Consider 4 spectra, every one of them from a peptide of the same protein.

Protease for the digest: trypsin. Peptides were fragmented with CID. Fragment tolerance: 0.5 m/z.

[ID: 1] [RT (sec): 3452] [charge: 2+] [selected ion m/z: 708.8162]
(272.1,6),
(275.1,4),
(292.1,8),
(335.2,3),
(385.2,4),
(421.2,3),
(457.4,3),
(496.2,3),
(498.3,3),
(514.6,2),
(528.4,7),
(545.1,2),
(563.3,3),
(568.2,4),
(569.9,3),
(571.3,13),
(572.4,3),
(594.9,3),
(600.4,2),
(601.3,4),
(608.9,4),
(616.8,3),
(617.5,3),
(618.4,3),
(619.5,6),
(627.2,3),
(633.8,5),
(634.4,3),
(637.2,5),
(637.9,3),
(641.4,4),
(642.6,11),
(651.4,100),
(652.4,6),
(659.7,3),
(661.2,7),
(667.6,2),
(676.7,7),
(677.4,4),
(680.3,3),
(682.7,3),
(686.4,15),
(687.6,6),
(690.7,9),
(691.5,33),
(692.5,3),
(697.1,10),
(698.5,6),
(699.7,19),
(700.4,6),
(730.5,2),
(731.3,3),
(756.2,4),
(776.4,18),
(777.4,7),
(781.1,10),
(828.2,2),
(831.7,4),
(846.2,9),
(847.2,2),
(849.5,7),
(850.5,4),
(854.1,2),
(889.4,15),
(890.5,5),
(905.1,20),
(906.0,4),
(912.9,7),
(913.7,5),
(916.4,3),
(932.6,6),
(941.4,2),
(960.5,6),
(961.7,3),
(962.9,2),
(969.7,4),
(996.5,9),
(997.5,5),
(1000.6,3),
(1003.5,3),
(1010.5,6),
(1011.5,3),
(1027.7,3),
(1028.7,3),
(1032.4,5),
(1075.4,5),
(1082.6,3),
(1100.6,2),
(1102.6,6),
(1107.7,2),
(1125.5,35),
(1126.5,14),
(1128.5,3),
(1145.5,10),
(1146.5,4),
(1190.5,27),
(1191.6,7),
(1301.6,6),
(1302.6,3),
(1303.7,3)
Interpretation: YQEM(+15.99)YDWLRP
Estimated confidence: 0.99
Marked peaks:
m/z 272.1: y2
m/z 385.2: y3
m/z 571.3: y4
m/z 686.4: y5
m/z 849.5: y6
m/z 996.5: y7
m/z 1125.5: y8
m/z 292.1: b2
m/z 421.2: b3
m/z 568.2: b4
m/z 731.3: b5
m/z 846.2: b6
m/z 1032.4: b7
m/z 1145.5: b8
m/z 1301.6: b9
m/z 651.4: b9 2+
m/z 275.1: b2-NH3
m/z 828.2: b6-H2O
m/z 1128.5: b8-NH3
m/z 699.7: parent-H2O 2+
m/z 572.4: y4 iso1
m/z 687.6: y5 iso1
m/z 847.2: b6 iso1
m/z 850.5: y6 iso1
m/z 997.5: y7 iso1
m/z 1126.5: y8 iso1
m/z 1146.5: b8 iso1
m/z 1302.6: b9 iso1

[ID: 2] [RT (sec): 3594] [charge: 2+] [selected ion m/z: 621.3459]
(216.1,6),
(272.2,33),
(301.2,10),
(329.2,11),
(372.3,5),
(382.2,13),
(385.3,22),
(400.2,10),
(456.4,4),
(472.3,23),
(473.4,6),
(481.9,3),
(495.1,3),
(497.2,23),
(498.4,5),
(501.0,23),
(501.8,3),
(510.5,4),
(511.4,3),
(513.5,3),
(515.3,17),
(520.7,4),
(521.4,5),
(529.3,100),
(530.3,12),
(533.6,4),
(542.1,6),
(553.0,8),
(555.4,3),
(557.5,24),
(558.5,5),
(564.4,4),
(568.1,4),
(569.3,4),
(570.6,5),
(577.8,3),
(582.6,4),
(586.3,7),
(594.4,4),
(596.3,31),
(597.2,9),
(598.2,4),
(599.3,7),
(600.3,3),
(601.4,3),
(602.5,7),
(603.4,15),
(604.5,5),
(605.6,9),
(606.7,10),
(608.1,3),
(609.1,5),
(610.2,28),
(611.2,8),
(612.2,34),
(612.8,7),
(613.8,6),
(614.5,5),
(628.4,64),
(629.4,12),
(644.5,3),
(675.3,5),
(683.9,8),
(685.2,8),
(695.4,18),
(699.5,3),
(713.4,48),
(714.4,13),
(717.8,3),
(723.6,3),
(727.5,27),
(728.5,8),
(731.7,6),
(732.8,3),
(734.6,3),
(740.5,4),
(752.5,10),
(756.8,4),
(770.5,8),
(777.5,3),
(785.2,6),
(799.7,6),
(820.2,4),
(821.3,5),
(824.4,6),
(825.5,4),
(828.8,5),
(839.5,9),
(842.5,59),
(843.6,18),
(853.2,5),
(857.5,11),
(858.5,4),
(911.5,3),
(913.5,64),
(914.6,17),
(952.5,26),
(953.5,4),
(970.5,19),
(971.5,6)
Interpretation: TGGLADVVGSLPR
Estimated confidence: 0.99
Marked peaks:
m/z 272.2: y2
m/z 385.3: y3
m/z 472.3: y4
m/z 529.3: y5
m/z 628.4: y6
m/z 727.5: y7
m/z 842.5: y8
m/z 913.5: y9
m/z 216.1: b3
m/z 329.2: b4
m/z 400.2: b5
m/z 515.3: b6
m/z 713.4: b8
m/z 770.5: b9
m/z 857.5: b10
m/z 970.5: b11
m/z 382.2: b5-H2O
m/z 497.2: b6-H2O
m/z 596.3: b7-H2O
m/z 695.4: b8-H2O
m/z 752.5: b9-H2O
m/z 839.5: b10-H2O
m/z 952.5: b11-H2O
m/z 301.2: a4
m/z 372.3: a5
m/z 612.2: parent-H2O 2+
m/z 473.4: y4 iso1
m/z 498.4: b6-H2O iso1
m/z 530.3: y5 iso1
m/z 597.2: b7-H2O iso1
m/z 629.4: y6 iso1
m/z 714.4: b8 iso1
m/z 728.5: y7 iso1
m/z 843.6: y8 iso1
m/z 858.5: b10 iso1
m/z 914.6: y9 iso1
m/z 953.5: b11-H2O iso1
m/z 971.5: b11 iso1

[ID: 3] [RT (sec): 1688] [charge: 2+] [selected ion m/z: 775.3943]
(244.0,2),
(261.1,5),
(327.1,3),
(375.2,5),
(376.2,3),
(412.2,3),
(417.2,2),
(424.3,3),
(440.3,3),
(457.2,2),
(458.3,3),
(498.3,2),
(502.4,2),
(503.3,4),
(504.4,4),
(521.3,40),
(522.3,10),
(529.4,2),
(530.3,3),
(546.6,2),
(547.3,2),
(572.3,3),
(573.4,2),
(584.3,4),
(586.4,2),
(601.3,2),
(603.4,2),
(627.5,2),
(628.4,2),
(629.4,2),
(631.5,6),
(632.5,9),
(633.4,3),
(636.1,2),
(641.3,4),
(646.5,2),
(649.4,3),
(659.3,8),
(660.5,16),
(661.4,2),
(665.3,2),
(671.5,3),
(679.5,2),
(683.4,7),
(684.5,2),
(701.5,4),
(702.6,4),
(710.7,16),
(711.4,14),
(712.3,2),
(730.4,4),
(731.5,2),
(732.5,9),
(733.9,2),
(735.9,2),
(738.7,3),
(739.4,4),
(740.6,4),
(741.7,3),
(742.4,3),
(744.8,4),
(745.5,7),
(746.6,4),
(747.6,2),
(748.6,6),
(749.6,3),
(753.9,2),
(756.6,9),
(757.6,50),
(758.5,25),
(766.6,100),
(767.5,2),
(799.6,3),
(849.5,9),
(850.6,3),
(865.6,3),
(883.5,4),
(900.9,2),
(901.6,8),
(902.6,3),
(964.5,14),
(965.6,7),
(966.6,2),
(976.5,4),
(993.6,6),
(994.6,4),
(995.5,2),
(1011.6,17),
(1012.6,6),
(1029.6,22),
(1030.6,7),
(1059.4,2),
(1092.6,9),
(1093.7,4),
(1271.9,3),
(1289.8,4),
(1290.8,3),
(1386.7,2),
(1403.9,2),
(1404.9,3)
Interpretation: ETGGLKDTVQPYNK
Estimated confidence: 0.99
Marked peaks:
m/z 424.3: y3
m/z 521.3: y4
m/z 649.4: y5
m/z 849.5: y7
m/z 964.5: y8
m/z 1092.6: y9
m/z 660.5: y12 2+
m/z 458.3: b5
m/z 586.4: b6
m/z 701.5: b7
m/z 901.6: b9
m/z 1029.6: b10
m/z 1289.8: b12
m/z 503.3: y4-H2O
m/z 730.4: y6-H2O
m/z 440.3: b5-H2O
m/z 683.4: b7-H2O
m/z 883.5: b9-H2O
m/z 1011.6: b10-H2O
m/z 766.6: parent-H2O 2+
m/z 522.3: y4 iso1
m/z 850.6: y7 iso1
m/z 902.6: b9 iso1
m/z 965.6: y8 iso1
m/z 1030.6: b10 iso1
m/z 1093.7: y9 iso1
m/z 1290.8: b12 iso1

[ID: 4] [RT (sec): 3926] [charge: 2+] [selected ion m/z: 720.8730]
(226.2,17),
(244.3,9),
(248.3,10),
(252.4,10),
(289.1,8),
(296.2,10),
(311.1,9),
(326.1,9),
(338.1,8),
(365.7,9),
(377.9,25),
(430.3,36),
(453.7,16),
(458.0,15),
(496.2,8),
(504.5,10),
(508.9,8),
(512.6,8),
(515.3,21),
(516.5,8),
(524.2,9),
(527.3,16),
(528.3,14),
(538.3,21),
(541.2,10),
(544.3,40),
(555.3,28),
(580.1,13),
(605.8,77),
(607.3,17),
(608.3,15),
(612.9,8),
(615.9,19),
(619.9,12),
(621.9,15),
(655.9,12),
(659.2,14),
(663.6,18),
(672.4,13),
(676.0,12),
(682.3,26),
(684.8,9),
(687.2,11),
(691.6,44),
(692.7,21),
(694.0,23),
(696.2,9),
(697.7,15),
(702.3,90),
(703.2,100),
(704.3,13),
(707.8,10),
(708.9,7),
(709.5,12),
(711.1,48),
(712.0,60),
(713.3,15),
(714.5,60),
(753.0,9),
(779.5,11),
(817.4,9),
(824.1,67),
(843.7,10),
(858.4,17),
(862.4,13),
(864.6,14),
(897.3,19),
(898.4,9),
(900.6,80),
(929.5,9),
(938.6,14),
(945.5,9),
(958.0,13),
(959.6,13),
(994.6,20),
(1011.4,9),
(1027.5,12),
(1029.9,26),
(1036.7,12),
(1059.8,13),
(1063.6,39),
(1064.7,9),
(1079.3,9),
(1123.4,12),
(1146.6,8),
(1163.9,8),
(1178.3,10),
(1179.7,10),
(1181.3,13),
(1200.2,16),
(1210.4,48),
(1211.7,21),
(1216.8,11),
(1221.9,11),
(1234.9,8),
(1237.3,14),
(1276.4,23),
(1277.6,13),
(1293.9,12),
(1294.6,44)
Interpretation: TEFYGEGLNGLLK
Estimated confidence: 0.99
Marked peaks:
m/z 430.3: y4
m/z 544.3: y5
m/z 714.5: y7
m/z 900.6: y9
m/z 1063.6: y10
m/z 1210.4: y11
m/z 605.8: y11 2+
m/z 541.2: b4
m/z 897.3: b8
m/z 1011.4: b9
m/z 1294.6: b12
m/z 527.3: y5-NH3
m/z 712.0: parent-H2O 2+
m/z 898.4: b8 iso1
m/z 1064.7: y10 iso1

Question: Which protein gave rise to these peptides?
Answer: Glycogen synthase (glgA, A0A1M5X2V7, Butyrivibrio fibrisolvens).

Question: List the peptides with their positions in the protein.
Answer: TGGLADVVGSLPR (17-29), TEFYGEGLNGLLK (227-239), ETGGLKDTVQPYNK (402-415), YQEMYDWLRP (472-481).

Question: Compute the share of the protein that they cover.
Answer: The sequence coverage is 50 of 481 residues, equal to 10%.